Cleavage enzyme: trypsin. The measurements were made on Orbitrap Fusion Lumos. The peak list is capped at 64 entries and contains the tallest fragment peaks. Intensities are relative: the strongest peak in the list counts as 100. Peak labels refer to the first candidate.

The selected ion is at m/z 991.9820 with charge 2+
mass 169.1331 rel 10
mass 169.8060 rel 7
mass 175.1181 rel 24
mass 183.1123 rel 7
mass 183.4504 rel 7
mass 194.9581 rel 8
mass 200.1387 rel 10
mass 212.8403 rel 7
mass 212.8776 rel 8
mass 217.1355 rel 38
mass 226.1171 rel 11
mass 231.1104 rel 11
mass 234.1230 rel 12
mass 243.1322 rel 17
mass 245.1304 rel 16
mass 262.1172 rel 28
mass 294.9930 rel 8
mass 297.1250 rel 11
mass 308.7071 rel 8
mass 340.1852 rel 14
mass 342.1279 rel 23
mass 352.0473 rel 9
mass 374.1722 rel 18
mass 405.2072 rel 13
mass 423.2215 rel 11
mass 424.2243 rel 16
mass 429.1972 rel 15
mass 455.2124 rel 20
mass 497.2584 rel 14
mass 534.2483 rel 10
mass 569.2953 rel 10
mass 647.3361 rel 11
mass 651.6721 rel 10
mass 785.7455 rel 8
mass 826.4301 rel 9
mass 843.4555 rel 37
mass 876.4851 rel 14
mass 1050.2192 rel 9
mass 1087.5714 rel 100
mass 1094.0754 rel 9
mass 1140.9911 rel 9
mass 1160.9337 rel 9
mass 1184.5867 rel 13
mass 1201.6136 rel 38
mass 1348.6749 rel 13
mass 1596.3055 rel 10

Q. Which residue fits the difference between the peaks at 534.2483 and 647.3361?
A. Peak-to-peak difference 113.0878; matches leucine or isoleucine (L/I), residue mass 113.0841.

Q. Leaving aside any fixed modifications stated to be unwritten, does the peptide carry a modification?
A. No.

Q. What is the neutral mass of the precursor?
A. Applying (m/z − 1.00728) × 2 yields 1981.949 Da.

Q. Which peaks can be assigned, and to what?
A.
y1 +R: 175.12
y3 +TE: 405.21
y4 +E: 534.25
y5 +I: 647.34
y7 +PV: 843.46
y9 +PF: 1087.57
y10 +N: 1201.61
y11 +F: 1348.67
b2 +ML: 245.13
b3 +E: 374.17
y7-17: 826.43
y10-17: 1184.59
a2: 217.14
FN-28 internal: 234.12
LE internal: 243.13
FN internal: 262.12

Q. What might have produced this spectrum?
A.
  MLEFNFNPFPVIETER | high, 99%

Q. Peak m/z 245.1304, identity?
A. For m/z 245.1304, the assignment is b2: the first 2 residues (ML), charge 1+.

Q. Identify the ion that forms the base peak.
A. Ion y9 is the peak at m/z 1087.5714: the last 9 residues (PFPVIETER), charge 1+.

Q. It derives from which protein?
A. GCN5-related N-acetyltransferase (Fjoh_3439, A5FEB4), residues 1 to 16.

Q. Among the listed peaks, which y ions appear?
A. y1, y3, y4, y5, y7, y9, y10 and y11.